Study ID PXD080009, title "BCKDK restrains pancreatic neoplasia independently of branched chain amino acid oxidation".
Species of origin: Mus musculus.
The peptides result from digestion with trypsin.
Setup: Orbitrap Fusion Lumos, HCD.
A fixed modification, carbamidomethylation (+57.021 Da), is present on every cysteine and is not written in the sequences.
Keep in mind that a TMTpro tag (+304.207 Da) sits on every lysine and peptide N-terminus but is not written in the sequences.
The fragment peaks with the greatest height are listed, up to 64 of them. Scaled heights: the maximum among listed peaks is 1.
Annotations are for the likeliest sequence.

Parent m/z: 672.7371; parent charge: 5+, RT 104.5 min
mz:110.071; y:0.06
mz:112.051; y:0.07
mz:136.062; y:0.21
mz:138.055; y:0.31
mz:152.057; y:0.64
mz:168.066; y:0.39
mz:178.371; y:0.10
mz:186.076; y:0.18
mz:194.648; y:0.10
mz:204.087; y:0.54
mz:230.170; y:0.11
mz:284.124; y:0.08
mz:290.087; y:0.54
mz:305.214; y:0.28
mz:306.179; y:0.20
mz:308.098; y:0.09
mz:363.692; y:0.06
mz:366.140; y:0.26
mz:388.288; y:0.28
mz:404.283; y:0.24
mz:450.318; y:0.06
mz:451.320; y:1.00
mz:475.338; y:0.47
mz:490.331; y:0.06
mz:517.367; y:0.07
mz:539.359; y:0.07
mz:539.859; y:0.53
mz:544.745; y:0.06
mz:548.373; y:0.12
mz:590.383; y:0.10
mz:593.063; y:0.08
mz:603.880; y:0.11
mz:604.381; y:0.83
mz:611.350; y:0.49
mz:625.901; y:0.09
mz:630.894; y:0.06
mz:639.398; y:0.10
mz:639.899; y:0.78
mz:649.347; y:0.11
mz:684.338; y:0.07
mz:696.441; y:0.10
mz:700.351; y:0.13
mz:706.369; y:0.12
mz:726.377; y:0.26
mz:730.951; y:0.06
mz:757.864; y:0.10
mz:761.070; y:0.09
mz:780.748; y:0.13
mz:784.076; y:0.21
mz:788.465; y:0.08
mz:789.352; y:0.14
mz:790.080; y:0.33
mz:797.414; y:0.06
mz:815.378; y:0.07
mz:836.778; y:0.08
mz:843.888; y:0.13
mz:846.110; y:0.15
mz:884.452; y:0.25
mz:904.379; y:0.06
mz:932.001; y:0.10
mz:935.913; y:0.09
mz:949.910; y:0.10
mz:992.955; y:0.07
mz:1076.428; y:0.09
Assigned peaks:
* 284.124 = internal-PAD
* 305.214 = tag ion
* 306.179 = y2^2
* 363.692 = y3^2
* 404.283 = b1
* 451.320 = y1
* 475.338 = b3^2
* 517.367 = b2
* 539.859 = b4^2
* 604.381 = b5^2
* 611.350 = y2
* 630.894 = b6-18^2
* 639.899 = b6^2
* 696.441 = b7^2
* 700.351 = y9^2
* 726.377 = y3
* 730.951 = b8-98^2
* 757.864 = y10^2
* 788.465 = b9-98^2
* 797.414 = y4
* 815.378 = y11^2
* 843.888 = y12^2
* 932.001 = b12-98^2
* 935.913 = y14-98^2
Best candidate: VLKEEALS[+79.9663]DGDDFRDSPADCK (secure, 98%)
Modified residues: phosphorylation on S8; Monoisotopic mass: 3358.6574 Da; Precursor mass error: -2.5 ppm; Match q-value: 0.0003; Protein's organism: Mus musculus; Neutral mass: 3358.649 Da; Order not shown by the fragments: S8-D9, F13-P17